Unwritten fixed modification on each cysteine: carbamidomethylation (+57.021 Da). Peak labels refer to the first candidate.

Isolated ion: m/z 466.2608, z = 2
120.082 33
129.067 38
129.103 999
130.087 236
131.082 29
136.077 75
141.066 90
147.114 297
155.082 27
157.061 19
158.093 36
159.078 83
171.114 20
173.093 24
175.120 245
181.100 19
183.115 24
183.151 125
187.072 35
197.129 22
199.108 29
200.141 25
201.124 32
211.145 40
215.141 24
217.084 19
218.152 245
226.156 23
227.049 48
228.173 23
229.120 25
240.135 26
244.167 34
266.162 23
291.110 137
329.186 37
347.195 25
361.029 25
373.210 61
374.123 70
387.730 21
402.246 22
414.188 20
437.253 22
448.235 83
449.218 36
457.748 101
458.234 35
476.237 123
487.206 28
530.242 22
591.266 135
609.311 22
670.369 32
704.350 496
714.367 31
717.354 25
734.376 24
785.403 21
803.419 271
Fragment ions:
| m/z | ion |
|---|---|
| 147.114 | y1 |
| 218.152 | y2 |
| 347.195 | y3 |
| 476.237 | y4 |
| 591.266 | y5 |
| 704.350 | y6 |
| 803.419 | y7 |
| 228.173 | b2 |
| 714.367 | b6 |
| 785.403 | b7 |
| 129.103 | y1-H2O |
| 130.087 | y1-NH3 |
| 200.141 | y2-H2O |
| 201.124 | y2-NH3 |
| 329.186 | y3-H2O |
| 458.234 | y4-H2O |
| 211.145 | b2-NH3 |
| 457.748 | p-NH3 2+ |
| 229.120 | int(LD) |
| 374.123 | int(DEE) |
| 487.206 | int(LDEE) |
Top hit: KVLDEEAK
Conf.: 0.99
Formula: C40H70N10O15; Monoisotopic mass: 930.5022 Da; Error: +5.2 ppm; Share of listed intensity explained: 66%; Measured neutral mass: 930.507 Da; Stretches of unproven order: none

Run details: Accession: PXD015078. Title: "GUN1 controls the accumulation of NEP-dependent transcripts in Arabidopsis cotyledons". The biological material was derived from Arabidopsis thaliana. Recorded for this sample: strain: Col-0; genotype: wild type; material: seedlings (cotyledons); treatment: lincomycin; time: 6 days after sowing; extract: soluble protein fraction. The proteins were cleaved with trypsin. Tandem mass spectra were obtained on Q Exactive.